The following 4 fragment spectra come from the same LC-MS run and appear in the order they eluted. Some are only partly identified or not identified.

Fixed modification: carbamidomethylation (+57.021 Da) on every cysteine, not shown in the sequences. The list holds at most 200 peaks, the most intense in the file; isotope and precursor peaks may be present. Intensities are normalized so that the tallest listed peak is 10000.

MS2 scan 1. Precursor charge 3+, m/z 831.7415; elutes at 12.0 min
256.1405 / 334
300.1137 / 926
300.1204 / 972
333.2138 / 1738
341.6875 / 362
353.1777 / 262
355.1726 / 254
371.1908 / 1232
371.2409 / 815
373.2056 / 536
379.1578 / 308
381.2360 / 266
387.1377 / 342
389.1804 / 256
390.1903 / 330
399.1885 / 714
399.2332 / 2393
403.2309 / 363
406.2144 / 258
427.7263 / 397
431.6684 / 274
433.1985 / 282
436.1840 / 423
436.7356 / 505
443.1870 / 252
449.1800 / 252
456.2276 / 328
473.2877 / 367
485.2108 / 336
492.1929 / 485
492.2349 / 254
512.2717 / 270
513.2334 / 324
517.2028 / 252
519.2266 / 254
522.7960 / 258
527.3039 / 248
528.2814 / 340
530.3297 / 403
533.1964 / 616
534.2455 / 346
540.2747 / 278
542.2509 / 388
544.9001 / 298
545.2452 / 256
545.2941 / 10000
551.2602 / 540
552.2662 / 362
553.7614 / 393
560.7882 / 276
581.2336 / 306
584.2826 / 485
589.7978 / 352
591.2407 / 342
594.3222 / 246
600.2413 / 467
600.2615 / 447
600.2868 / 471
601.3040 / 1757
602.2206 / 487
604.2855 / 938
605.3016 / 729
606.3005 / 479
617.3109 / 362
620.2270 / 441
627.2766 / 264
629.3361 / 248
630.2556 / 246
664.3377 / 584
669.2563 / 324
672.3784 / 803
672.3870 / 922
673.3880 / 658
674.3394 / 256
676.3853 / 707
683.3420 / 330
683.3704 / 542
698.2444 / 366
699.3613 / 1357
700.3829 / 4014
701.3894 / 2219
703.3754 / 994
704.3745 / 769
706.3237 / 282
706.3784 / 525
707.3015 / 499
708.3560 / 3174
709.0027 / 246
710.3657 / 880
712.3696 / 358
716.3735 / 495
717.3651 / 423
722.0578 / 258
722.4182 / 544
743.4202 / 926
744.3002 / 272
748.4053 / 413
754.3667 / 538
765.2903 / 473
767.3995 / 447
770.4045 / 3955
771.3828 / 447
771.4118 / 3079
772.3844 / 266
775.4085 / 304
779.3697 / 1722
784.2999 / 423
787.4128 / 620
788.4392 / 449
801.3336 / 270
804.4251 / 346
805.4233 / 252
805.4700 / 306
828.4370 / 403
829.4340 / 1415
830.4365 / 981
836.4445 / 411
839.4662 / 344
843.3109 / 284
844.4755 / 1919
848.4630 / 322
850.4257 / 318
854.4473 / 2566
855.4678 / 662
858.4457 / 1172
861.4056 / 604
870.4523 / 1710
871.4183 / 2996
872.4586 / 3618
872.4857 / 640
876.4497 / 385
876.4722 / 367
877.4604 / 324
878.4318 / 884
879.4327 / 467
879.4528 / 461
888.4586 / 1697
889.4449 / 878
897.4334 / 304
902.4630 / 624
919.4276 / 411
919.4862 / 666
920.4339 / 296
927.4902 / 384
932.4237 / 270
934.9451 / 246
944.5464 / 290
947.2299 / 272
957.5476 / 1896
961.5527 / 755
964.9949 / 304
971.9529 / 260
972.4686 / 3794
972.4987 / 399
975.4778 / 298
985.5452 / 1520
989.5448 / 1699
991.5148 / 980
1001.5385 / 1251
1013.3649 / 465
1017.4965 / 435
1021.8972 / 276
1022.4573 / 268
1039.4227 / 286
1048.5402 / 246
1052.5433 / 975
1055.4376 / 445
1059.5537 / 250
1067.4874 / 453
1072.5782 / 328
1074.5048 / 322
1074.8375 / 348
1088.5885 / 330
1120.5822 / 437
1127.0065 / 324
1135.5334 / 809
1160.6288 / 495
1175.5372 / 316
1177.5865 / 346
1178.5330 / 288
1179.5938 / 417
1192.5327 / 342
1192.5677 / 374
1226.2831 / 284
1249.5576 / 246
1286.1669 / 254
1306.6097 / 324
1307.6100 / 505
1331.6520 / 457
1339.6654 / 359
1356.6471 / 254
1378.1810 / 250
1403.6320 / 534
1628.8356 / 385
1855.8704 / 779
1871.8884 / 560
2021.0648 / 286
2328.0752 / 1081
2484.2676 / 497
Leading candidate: RLEW[+15.9949]VASISGGVSYTYYPDSVK - 40%
What each peak is: 300.1204 [int(PDS)], 333.2138 [y3], 341.6875 [b5-H2O^2], 371.2409 [a3], 399.1885 [int(PDSV)], 399.2332 [b3], 545.2941 [y5], 584.2826 [b4-NH3], 601.3040 [b4], 672.3870 [a5], 673.3880 [a5 M+1], 700.3829 [b5], 701.3894 [b5 M+1], 708.3560 [y6], 858.4457 [b7], 871.4183 [y7], 897.4334 [y17^2], 972.4686 [y8], 1135.5334 [y9]

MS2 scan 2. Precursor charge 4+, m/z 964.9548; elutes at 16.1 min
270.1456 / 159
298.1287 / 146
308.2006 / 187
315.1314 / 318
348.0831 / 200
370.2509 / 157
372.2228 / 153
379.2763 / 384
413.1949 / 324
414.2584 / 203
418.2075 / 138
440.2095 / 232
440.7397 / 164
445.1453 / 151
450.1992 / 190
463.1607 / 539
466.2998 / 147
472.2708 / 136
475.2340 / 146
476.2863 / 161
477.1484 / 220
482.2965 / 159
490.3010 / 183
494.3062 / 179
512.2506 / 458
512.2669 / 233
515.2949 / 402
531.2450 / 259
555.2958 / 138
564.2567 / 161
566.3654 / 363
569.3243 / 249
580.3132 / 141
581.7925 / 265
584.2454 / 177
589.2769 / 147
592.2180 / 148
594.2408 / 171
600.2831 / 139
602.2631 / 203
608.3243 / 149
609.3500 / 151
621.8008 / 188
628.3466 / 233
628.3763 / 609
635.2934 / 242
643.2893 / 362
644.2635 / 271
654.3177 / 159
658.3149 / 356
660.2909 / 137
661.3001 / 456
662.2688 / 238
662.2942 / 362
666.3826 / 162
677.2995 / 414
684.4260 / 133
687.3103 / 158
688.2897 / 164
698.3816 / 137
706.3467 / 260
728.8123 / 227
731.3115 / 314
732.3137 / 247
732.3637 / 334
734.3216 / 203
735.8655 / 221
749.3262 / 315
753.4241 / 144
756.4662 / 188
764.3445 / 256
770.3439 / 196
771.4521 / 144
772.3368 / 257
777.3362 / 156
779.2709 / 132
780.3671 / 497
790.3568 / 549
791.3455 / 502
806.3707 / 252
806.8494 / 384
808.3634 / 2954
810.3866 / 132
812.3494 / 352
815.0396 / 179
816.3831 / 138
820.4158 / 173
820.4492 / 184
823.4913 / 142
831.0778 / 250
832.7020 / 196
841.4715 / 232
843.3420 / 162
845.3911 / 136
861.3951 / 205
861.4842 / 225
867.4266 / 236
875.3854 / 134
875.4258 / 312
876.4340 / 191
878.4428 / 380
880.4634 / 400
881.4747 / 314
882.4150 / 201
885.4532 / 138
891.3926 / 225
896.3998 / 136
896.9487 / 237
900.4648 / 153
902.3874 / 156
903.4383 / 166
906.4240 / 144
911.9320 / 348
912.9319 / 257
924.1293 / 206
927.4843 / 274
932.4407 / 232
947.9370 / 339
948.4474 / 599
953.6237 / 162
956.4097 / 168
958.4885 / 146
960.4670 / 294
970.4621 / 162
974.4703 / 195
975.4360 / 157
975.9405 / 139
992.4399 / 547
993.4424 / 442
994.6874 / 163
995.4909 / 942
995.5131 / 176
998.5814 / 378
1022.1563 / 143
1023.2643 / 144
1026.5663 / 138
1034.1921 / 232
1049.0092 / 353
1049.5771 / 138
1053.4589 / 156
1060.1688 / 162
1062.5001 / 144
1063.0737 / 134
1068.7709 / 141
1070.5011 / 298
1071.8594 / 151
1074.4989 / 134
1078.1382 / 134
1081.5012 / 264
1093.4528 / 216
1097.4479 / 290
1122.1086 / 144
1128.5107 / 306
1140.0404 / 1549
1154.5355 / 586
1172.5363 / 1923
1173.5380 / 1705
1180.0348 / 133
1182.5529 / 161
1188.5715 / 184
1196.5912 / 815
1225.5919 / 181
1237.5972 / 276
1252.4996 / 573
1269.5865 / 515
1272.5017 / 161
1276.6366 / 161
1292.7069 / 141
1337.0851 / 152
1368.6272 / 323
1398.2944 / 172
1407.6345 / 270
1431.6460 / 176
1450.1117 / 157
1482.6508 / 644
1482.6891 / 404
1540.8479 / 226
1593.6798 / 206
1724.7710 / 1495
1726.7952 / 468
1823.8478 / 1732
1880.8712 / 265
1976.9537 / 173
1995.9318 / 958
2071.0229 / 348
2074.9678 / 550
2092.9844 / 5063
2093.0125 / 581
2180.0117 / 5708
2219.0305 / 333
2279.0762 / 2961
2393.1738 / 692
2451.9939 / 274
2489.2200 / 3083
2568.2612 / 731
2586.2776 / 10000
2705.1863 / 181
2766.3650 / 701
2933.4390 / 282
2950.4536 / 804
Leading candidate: SKNAEMFPSPT[+79.9663]PPLVSPTAVIEEENDDSVREFSR picked at isotope +1 - 55%; or SKNAEMFPS[+79.9663]PTPPLVSPTAVIEEENDDSVREFSR picked at isotope +1 - 45%
The site of the modification is ambiguous.
What each peak is (best match): 270.1456 [int(PTA)], 315.1314 [int(NAE)], 440.7397 [y7^2], 463.1607 [int(PSPT[+79.9663])], 482.2965 [int(PTAVI)], 512.2506 [b5-H2O], 635.2934 [b12-H3PO4^2], 643.2893 [b6-H2O], 644.2635 [b6-NH3], 661.3001 [b6], 677.2995 [y11^2], 780.3671 [b14-H2O^2], 790.3568 [b7-H2O], 791.3455 [b7-NH3], 808.3634 [b7], 880.4634 [y7], 881.4747 [y7 M+1], 882.4150 [b16^2], 947.9370 [y16^2], 975.4360 [b9-NH3], 992.4399 [b9], 993.4424 [b9 M+1], 995.4909 [y8], 1081.5012 [y19-H2O^2], 1140.0404 [y20^2], 1172.5363 [b11-H3PO4], 1173.5380 [b11-H3PO4 M+1], 1196.5912 [y21^2], 1252.4996 [b11-H2O], 1269.5865 [b12-H3PO4], 1482.6508 [y12], 1593.6798 [y13-H2O], 1724.7710 [y14], 1823.8478 [y15], 1995.9318 [y17], 2074.9678 [y18-H2O], 2092.9844 [y18], 2180.0117 [y19], 2279.0762 [y20], 2489.2200 [y22], 2568.2612 [y23-H2O], 2586.2776 [y23], 2766.3650 [y25-H3PO4], 2950.4536 [y27-H3PO4]

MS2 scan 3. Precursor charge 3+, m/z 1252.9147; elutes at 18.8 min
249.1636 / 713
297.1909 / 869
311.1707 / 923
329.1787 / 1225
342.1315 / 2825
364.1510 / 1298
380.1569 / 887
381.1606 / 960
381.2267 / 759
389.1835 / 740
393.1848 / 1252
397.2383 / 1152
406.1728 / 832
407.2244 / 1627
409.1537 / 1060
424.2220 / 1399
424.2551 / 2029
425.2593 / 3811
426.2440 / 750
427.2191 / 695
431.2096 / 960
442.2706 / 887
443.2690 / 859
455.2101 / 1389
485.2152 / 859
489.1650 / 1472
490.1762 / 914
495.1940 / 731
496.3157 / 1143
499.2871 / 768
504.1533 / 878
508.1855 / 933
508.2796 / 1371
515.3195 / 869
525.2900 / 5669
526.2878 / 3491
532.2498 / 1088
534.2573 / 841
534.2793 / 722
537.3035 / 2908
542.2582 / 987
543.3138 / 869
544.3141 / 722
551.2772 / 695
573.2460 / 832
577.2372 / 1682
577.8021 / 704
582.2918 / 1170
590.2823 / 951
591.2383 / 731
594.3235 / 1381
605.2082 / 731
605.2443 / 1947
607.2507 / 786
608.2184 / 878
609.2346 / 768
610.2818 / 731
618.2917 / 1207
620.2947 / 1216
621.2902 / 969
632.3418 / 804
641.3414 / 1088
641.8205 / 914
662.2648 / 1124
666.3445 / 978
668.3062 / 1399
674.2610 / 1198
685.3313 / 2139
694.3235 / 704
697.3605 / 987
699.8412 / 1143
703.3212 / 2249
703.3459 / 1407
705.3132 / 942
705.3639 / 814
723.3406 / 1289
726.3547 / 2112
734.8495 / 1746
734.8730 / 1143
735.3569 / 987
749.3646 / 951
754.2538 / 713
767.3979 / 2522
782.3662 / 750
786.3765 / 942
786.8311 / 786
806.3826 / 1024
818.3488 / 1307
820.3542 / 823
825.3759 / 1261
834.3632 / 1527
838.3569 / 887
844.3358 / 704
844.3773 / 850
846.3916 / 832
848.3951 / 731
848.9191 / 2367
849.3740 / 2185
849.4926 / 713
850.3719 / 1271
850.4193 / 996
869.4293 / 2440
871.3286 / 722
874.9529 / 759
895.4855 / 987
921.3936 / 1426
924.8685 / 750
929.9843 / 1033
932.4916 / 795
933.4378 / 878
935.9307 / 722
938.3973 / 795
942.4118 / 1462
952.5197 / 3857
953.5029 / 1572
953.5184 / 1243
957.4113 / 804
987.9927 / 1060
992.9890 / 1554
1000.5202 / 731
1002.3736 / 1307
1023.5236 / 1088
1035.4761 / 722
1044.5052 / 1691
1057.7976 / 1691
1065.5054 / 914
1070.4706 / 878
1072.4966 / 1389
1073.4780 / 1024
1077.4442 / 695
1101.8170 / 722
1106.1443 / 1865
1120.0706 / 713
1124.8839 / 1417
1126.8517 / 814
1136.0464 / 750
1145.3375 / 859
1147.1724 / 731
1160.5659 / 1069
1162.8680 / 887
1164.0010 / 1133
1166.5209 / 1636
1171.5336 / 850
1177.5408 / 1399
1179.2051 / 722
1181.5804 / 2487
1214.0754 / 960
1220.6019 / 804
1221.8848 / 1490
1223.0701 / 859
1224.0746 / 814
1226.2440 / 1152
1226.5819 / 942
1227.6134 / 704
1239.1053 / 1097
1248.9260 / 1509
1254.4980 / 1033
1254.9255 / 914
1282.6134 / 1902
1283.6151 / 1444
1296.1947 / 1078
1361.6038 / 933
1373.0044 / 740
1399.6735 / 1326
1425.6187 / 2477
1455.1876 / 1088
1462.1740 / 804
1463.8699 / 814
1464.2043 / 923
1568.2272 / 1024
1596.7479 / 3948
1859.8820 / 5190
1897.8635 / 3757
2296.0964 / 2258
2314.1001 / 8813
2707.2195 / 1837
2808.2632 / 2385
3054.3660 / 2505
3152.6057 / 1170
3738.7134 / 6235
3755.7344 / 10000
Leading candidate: QVTLTCM[+15.9949]VTDFMPEDIYVEWTNN[+0.9840]GKTELNYK - 90%; or QVTLTCMVTDFM[+15.9949]PEDIYVEWTNN[+0.9840]GKTELNYK - 10%
The site of the modification is ambiguous.
Theoretical neutral mass: 3755.7045 Da | Error: +4.7 ppm | Matched intensity: 32% | Bond coverage: 21 of 30 | Order taken from the database: Q1-T3, M7-V8, D10-F11, P13-E14, D15-I16, V18-E19, N29-K31
What each peak is (best match): 311.1707 [b3-H2O], 329.1787 [b3], 342.1315 [int(PED)], 364.1510 [int(TDF)], 424.2220 [y3], 424.2551 [b4-H2O], 442.2706 [b4], 495.1940 [int(TDFM)], 515.3195 [a5], 534.2793 [y9^2], 537.3035 [y4], 543.3138 [b5], 582.2918 [y10-H2O^2], 641.8205 [y11^2], 666.3445 [y5], 685.3313 [b6-H2O], 703.3459 [b6], 726.3547 [y12-NH3^2], 734.8495 [y12^2], 735.3569 [y12^2 M+1], 767.3979 [y6], 786.3765 [b7-CH4SO], 848.9191 [y14^2], 895.4855 [y7], 952.5197 [y8], 953.5184 [y8 M+1], 1035.4761 [y17-H2O^2], 1044.5052 [y17^2], 1181.5804 [y10], 1214.0754 [y20-H2O^2], 1223.0701 [y20^2], 1282.6134 [y11], 1283.6151 [y11 M+1], 1425.6187 [b12-H2O], 1859.8820 [y15], 1897.8635 [b16], 2296.0964 [y19-H2O], 2314.1001 [y19], 2707.2195 [y22], 2808.2632 [y23], 3054.3660 [y25]

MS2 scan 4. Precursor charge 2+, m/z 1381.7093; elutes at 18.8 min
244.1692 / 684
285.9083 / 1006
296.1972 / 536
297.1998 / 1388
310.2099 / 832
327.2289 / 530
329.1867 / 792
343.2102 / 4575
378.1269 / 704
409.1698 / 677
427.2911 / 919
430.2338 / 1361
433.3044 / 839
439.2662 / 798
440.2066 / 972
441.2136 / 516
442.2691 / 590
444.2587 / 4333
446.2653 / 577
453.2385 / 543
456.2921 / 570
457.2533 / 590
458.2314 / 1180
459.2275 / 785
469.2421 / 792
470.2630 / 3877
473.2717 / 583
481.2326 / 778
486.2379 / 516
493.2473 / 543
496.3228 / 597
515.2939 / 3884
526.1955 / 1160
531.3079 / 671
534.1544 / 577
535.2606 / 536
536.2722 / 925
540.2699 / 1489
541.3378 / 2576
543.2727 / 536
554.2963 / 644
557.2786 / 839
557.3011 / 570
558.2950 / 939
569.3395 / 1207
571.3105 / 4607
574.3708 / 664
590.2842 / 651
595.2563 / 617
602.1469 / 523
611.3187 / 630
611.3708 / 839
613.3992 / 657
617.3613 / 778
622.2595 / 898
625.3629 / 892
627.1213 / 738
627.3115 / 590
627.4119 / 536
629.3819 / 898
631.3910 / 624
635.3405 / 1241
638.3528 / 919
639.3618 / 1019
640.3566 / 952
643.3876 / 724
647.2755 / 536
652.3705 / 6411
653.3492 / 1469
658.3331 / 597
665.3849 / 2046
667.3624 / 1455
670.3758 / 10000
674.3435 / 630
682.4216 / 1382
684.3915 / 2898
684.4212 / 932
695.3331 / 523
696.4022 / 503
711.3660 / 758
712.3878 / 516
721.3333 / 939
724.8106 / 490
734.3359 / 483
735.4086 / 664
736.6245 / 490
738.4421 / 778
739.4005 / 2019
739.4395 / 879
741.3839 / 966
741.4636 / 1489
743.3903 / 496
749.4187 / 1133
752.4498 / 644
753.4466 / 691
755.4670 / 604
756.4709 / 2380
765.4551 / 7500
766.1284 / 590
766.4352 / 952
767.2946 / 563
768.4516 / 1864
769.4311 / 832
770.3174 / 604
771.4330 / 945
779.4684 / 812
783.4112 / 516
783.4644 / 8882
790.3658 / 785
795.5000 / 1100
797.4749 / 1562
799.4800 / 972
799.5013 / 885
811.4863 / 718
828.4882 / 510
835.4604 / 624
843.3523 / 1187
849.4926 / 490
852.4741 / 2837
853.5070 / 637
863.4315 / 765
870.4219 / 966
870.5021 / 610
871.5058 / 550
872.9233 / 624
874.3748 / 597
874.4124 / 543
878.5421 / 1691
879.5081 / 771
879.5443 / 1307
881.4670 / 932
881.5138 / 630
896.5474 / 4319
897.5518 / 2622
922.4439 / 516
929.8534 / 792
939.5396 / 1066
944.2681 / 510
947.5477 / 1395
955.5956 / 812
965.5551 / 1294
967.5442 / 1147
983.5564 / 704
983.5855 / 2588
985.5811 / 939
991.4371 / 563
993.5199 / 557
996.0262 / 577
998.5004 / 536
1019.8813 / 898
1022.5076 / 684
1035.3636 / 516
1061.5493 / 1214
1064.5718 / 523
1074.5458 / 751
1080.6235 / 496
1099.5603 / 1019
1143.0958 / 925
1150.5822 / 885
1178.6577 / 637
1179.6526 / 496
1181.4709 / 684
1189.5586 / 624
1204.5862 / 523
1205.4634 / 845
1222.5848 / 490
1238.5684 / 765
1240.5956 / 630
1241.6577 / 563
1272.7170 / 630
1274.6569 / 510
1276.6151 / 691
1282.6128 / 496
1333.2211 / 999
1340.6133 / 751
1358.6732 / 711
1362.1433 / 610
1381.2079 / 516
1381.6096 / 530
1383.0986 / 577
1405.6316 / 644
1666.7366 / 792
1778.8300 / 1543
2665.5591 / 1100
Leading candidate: VLTINELISPNLDTESNS[+79.9663]LLATPAR picked at isotope +1 - 35%; or VLTINELISPNLDTES[+79.9663]NSLLATPAR picked at isotope +1 - 30%; or VLTINELISPNLDT[+79.9663]ESNSLLATPAR picked at isotope +1 - 20%
The site of the modification is ambiguous.
What each peak is (best match): 296.1972 [b3-H2O], 343.2102 [y3], 427.2911 [b4], 442.2691 [int(LTIN)], 444.2587 [y4], 470.2630 [int(INEL)], 515.2939 [y5], 541.3378 [b5], 652.3705 [b6-H2O], 653.3492 [b6-NH3], 670.3758 [b6], 741.4636 [y7], 755.4670 [a7], 756.4709 [a7 M+1], 765.4551 [b7-H2O], 766.4352 [b7-NH3], 783.4644 [b7], 878.5421 [b8-H2O], 879.5081 [b8-NH3], 879.5443 [b8-H2O M+1], 896.5474 [b8], 897.5518 [b8 M+1], 965.5551 [b9-H2O], 983.5855 [b9], 1022.5076 [y9], 1080.6235 [b10], 1238.5684 [y11], 1241.6577 [y12-H3PO4], 1381.2079 [precursor^2], 1778.8300 [y16]

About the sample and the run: The biological source of the sample is Saccharomyces cerevisiae. Phosphoproteomics of budding yeast comparing wild-type and pho85 deletion cells expressing GAL1-driven WHI7-HA induced with beta-estradiol. Whi7 was immunoprecipitated and phosphopeptides were enriched to find Pho85-dependent phosphorylation. Sample details: genotype: wild type. Peptides were produced with trypsin as the protease.